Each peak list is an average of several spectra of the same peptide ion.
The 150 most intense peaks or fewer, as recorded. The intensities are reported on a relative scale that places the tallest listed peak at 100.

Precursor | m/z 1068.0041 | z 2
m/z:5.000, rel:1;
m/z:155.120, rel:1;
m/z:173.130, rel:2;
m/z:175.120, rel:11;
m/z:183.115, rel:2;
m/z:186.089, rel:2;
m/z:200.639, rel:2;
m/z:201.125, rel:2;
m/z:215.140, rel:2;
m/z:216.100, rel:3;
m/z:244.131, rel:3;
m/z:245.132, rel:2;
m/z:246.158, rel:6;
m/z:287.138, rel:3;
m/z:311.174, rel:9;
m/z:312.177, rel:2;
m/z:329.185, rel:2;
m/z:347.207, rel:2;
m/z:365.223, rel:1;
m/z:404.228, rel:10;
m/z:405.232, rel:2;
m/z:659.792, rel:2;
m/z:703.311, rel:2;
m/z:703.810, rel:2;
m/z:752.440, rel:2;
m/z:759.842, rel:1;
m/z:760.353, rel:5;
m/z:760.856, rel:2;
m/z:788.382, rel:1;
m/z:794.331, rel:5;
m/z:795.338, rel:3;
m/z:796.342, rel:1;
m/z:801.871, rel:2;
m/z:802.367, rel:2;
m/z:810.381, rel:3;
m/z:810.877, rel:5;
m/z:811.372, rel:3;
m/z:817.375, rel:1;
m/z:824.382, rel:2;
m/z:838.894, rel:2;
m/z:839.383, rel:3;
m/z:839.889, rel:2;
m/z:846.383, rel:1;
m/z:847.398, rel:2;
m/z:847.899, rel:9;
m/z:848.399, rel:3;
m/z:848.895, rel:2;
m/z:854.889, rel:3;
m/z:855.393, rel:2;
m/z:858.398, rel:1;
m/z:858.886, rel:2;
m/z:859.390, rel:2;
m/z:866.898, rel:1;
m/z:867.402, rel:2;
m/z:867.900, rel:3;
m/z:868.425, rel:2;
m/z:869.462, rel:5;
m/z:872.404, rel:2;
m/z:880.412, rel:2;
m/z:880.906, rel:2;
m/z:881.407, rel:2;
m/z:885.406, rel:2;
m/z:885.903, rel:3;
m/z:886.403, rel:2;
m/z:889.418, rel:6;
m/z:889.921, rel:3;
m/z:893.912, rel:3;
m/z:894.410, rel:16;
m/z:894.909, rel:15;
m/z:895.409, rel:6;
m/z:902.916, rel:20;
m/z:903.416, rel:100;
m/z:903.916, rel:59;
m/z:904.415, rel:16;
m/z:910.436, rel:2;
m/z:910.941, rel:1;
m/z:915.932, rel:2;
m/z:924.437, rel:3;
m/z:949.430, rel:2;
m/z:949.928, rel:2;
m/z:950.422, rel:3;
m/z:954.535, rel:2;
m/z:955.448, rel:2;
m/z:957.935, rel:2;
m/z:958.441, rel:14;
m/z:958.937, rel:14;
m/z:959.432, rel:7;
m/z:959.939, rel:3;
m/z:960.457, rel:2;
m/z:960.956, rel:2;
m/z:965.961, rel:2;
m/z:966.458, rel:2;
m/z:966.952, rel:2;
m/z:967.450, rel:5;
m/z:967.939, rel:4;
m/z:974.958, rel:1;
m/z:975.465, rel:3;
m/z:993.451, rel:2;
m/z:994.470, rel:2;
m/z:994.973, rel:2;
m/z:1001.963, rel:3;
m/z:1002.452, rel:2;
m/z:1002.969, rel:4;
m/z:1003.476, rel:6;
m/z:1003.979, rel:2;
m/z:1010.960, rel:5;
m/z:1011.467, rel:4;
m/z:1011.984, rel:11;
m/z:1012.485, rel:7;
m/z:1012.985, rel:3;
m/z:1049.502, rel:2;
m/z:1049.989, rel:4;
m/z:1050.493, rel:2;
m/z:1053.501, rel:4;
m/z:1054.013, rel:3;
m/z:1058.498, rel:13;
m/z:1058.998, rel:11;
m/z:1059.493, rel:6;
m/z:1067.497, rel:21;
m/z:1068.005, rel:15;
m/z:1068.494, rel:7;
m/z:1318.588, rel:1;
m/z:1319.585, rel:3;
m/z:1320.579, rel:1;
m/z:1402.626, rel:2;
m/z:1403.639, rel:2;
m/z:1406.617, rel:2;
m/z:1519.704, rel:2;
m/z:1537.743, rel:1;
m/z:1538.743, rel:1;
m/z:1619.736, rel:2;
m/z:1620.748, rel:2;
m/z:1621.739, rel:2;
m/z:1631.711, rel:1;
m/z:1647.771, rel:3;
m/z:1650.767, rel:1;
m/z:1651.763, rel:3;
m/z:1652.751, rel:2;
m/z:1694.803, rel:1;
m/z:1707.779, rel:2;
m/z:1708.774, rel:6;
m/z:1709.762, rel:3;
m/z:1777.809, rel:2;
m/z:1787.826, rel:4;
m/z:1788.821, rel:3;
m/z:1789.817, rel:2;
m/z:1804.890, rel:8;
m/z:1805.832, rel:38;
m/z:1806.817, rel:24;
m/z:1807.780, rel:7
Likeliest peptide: ISQPGCGPFSLTGQPSACGTAR
Assignment confidence: 90%
Modifications: none
Formula: C89H143N27O30S2
Bond coverage: 6 of 21
Protein: Periplasmic nitrate reductase (napA, P33937)
Species: Escherichia coli
Ions assigned:
175.120 y1
246.158 y2
347.207 y3
404.228 y4
201.125 b2
329.185 b3
872.404 y9-H2O
183.115 b2-H2O
311.174 b3-H2O
173.130 a2
1068.005 parent^2
312.177 b3-H2O 13C
405.232 y4 13C
1068.494 parent^2 13C

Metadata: Organism: Escherichia coli. Fragmentation technique: HCD.